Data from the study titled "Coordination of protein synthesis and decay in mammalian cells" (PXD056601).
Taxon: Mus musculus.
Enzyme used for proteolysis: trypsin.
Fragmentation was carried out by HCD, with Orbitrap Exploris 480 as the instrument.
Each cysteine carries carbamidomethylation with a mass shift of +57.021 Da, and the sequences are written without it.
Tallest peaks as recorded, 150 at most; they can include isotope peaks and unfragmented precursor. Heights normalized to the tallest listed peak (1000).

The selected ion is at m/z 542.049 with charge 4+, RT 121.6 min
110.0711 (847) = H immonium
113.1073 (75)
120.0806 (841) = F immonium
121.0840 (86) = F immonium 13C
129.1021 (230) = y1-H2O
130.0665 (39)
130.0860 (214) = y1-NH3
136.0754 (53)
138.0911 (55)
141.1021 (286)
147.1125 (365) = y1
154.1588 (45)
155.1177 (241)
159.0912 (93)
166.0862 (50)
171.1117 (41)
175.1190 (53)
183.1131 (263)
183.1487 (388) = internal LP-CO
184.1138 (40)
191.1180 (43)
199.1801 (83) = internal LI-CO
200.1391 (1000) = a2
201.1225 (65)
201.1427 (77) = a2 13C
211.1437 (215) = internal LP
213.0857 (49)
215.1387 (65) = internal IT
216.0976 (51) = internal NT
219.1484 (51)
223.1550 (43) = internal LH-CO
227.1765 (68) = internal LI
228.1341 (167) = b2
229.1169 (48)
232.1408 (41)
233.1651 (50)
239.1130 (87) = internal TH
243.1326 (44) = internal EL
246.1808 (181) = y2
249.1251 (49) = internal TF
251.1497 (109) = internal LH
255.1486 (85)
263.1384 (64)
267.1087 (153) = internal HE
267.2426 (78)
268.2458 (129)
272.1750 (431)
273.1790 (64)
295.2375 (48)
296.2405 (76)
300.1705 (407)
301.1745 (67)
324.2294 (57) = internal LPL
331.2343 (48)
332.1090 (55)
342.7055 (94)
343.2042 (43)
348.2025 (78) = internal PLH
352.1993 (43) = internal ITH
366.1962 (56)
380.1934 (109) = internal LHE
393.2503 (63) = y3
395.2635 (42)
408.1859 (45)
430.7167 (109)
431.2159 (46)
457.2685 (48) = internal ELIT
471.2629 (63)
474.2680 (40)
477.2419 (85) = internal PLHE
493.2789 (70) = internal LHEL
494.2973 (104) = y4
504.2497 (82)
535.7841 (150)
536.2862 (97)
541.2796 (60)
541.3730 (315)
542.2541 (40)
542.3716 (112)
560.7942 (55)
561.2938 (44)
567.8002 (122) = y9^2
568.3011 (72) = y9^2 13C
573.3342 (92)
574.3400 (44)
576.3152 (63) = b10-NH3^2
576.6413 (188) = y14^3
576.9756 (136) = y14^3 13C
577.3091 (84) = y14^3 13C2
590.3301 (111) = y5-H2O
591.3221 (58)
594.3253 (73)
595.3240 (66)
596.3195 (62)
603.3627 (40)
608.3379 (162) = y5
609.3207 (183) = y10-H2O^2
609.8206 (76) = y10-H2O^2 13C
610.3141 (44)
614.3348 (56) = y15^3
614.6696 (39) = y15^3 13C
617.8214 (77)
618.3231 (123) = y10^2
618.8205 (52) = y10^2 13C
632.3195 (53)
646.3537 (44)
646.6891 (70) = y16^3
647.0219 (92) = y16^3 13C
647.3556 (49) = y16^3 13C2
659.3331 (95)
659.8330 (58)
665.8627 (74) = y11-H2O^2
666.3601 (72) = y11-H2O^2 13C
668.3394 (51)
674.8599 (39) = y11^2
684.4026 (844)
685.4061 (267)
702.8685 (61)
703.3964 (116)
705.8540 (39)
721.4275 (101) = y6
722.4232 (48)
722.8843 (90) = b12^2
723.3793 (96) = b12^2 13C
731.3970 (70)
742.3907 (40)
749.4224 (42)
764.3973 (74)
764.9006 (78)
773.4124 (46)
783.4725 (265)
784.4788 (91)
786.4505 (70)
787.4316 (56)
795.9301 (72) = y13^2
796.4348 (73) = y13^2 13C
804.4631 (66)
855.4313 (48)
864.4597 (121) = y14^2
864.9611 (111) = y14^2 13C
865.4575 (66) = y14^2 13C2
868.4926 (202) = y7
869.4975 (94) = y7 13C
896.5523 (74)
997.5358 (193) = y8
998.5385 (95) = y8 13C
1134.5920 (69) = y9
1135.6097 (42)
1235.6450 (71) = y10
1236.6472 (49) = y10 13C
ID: NLPLHELITHEFINTFVK, probability 0.99
Mods: none
From protein: Ribonuclease P protein subunit p40 (Rpp40, Q8R1F9)
Position in protein: 71-88
Species: Mus musculus
Order not shown by the fragments: N1-L2, E6-L7
Looks chimeric with: WLVPLLEGR (2+), giving 175.1190 is y1; 232.1408 is y2; 300.1705 is b2; 474.2680 is y4; 684.4026 is y6; 783.4725 is y7; 896.5523 is y8